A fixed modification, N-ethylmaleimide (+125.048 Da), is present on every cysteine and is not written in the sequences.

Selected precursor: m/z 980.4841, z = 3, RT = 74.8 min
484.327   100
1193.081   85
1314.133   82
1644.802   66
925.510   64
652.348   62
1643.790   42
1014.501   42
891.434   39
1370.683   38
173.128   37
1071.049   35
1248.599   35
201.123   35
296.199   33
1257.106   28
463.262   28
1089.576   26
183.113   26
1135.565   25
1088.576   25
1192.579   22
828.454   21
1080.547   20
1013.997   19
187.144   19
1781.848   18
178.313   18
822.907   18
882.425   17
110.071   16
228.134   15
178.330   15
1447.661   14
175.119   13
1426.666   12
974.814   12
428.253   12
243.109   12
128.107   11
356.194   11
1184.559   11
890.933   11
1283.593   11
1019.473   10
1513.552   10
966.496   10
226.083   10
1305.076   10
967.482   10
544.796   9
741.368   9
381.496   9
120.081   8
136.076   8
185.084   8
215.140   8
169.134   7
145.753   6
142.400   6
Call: VTLNQDEIFVHPVDEDYPTQDPVLR
Certainty: 0.99
Competing matches: none in contention
Monoisotopic mass: 2938.4349 Da; Mass error: -1.5 ppm; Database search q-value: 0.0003; Source protein: Proteophosphoglycan 5 (FGENESH: predicted gene_5.187, A0A0K3CHW7); Protein's organism: Rhodotorula toruloides; Neutral mass: 2938.430 Da; Order taken from the database: V1-T2, L3-N4, D6-I8, F9-V10, P12-V13, D14-D16, T19-D21, P22-L24
Assigned peaks:
484.327: y4
1644.802: y14 isotope
925.510: y8
1643.790: y14
1014.501: y17 2+ isotope
173.128: a2
201.123: b2
296.199: b3-H2O
463.262: y8 2+
1089.576: y9 isotope
183.113: b2-H2O
1088.576: y9
1192.579: y20 2+
828.454: y7
1013.997: y17 2+
882.425: y15-NH3 2+
110.071: immonium H
1447.661: y12
175.119: y1
974.814: precursor-NH3 3+
428.253: b4
356.194: LNQ internal
890.933: y15 2+
544.796: y9 2+
120.081: immonium F
136.076: immonium Y

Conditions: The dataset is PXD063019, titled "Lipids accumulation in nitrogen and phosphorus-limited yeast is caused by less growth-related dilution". The study covers Yarrowia lipolytica and Rhodotorula toruloides. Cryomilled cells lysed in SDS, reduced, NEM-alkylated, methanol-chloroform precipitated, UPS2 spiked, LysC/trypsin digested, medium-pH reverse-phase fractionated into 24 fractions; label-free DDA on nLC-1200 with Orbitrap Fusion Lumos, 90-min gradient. Experimental condition: strain: IFO0880; material: cells; method: label-free data-dependent acquisition, Orbitrap Fusion Lumos. The enzyme used for digestion was trypsin. The method of fragmentation was HCD.